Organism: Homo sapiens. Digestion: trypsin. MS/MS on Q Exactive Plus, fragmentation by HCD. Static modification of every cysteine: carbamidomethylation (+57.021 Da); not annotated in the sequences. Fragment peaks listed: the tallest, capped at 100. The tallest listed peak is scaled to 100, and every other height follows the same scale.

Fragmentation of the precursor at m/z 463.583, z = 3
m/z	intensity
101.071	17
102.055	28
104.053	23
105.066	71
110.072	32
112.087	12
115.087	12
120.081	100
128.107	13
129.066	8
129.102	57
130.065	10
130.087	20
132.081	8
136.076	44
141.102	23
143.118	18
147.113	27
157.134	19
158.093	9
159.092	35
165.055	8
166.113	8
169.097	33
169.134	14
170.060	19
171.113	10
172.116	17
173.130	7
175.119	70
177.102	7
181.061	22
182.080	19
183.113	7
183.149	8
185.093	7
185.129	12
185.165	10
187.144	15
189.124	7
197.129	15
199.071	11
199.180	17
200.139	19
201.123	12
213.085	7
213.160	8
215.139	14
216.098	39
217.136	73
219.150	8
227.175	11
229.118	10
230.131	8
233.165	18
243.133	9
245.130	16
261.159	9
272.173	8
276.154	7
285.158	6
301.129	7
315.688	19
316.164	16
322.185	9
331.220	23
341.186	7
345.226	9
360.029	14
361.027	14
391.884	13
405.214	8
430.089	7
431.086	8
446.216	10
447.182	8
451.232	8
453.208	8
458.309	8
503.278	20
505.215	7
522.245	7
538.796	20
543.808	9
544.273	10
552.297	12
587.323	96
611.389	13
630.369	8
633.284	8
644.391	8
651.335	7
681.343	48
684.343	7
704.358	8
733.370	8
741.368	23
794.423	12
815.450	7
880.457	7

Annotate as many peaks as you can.
y1 = 175.119, y2 = 331.220, y2^2+ = 166.113, y5 = 630.369, y5^2+ = 315.688, y8^2+ = 503.278, y9^2+ = 538.796, y10^2+ = 587.323, y10^3+ = 391.884, b2 = 216.098, y1-17 = 158.093, b2-17 = 199.071, a3 = 285.158, internal PAF = 316.164, internal PAFLD = 544.273, imm. Q = 101.071, imm. R-17 = 112.087, imm. F = 120.081

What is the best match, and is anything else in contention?
SQPAFLDAIDRR
Confidence in the match: 99%
Alternative assignments: nothing close